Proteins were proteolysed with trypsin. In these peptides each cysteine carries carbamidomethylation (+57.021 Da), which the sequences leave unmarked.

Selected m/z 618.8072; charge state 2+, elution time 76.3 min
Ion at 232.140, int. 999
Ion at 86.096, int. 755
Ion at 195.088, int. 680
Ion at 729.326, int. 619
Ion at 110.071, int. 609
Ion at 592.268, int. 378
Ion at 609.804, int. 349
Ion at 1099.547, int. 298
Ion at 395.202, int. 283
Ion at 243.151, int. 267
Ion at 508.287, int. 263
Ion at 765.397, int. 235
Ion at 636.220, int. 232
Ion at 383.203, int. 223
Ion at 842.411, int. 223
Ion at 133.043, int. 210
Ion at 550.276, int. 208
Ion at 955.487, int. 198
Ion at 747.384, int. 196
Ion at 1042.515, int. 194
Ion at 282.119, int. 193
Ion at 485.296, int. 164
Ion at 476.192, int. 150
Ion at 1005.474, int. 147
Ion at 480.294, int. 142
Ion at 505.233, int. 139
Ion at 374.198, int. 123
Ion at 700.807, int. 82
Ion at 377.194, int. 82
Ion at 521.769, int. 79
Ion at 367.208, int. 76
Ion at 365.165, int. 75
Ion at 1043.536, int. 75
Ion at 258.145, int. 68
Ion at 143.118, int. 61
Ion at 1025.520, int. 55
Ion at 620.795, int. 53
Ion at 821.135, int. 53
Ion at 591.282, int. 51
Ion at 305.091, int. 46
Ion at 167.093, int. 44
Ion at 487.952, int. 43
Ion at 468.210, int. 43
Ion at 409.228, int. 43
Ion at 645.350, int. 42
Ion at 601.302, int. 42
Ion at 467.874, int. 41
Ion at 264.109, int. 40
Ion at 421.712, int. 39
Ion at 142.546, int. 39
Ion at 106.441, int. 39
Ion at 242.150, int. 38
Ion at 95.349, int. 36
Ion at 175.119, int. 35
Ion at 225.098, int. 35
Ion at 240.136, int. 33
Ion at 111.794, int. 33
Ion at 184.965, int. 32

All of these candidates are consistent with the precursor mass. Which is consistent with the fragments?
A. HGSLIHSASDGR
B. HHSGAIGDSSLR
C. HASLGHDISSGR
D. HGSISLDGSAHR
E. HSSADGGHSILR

(A)

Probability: 99%
Matched peaks: y1 at 175.12 | y2 at 232.14 | y5 at 505.23 | y6 at 592.27 | y7 at 729.33 | y7++ at 365.17 | y8 at 842.41 | y8++ at 421.71 | y9 at 955.49 | y10 at 1042.52 | y10++ at 521.77 | y11 at 1099.55 | y11++ at 550.28 | b2 at 195.09 | b3 at 282.12 | b4 at 395.20 | b5 at 508.29 | b6 at 645.35 | b10 at 1005.47 | y10-NH3 at 1025.52 | b3-H2O at 264.11 | b4-H2O at 377.19 | a2 at 167.09 | a4 at 367.21 | a5 at 480.29 | p-H2O++ at 609.80 | internal HS at 225.10 | internal GSL-H2O at 240.14 | internal GSL at 258.15 | immonium L/I at 86.10 | immonium H at 110.07